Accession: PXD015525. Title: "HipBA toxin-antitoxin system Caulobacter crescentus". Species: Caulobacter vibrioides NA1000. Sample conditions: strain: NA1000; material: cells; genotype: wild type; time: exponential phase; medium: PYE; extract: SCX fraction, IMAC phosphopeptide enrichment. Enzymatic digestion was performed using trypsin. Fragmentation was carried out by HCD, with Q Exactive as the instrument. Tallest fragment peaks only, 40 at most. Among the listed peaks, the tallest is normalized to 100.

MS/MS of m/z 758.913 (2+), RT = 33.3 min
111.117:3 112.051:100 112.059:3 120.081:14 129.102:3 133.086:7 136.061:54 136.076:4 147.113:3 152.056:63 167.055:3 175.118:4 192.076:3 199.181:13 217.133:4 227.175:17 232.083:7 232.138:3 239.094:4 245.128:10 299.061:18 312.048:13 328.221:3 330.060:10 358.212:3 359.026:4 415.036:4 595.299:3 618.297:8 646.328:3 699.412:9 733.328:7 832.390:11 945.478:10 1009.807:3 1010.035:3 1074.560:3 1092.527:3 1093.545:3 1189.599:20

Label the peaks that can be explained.
- y1, 175.118
- y2, 232.138
- y5, 618.297
- y6, 733.328
- y7, 832.390
- y8, 945.478
- y9, 1092.527
- y10, 1189.599
- y10²⁺, 595.299
- b2, 227.175
- b3, 328.221
- a2, 199.181
- int PFL, 358.212
- Imm-F, 120.081

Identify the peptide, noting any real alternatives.
  ILTPFLVDAWEGR	99%